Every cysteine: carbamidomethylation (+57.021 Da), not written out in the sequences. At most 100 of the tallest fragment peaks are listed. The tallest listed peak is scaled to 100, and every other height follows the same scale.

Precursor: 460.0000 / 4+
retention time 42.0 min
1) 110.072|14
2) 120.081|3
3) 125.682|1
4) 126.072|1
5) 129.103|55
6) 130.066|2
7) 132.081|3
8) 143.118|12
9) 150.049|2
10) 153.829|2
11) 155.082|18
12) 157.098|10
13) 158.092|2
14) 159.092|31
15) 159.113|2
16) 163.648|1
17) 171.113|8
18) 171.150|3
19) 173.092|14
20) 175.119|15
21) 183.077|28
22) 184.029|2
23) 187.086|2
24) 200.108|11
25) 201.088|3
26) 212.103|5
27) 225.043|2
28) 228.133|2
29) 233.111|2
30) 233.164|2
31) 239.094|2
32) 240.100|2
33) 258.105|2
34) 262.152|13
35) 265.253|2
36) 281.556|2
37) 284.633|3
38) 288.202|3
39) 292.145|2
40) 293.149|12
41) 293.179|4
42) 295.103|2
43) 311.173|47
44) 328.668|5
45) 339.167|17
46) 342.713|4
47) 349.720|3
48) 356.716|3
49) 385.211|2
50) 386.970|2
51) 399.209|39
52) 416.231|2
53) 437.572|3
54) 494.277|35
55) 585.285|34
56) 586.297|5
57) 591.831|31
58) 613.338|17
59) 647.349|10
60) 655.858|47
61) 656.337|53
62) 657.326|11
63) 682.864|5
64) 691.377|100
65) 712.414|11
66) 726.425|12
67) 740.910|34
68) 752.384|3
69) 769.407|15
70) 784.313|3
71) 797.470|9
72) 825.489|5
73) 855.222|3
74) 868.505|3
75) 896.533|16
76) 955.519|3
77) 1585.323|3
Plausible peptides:
* EAGVVAQARSVLAWHSR | 0.99
Modified residues: none | Calculated monoisotopic mass: 1835.9755 Da | Precursor mass error: -2.5 ppm | Bond coverage: 13 of 16 | From protein: NAD-capped RNA hydrolase NUDT12 (NUDT12, Q9BQG2) | Residues: 264-280 | Species: Homo sapiens | Precursor neutral mass: 1835.971 Da | Stretches of unproven order: E1-A2, A8-R9, S10-V11
Fragment annotation:
y1: 175.119
y2: 262.152
y3: 399.209
y3++: 200.108
y4: 585.285
y4++: 293.149
y5: 656.337
y5++: 328.668
y6: 769.407
y6++: 385.211
y8: 955.519
y10++: 591.831
y11++: 655.858
y11+++: 437.572
y12++: 691.377
y13++: 740.910
y13+++: 494.277
b2: 201.088
b3: 258.105
y1-NH3: 158.092
y4-NH3++: 284.633
y6-NH3: 752.384
y11-NH3++: 647.349
y12-NH3++: 682.864
b2-H2O: 183.077
b3-H2O: 240.100
b4-H2O: 339.167
a2: 173.092
internal GV-CO: 129.103
internal VA-CO: 143.118
internal GV: 157.098
internal VA: 171.113
internal AGV: 228.133
imm. H: 110.072
imm. W: 159.092

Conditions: Organism: Homo sapiens. The peptides come from proteins digested with trypsin. The fragmentation method was HCD.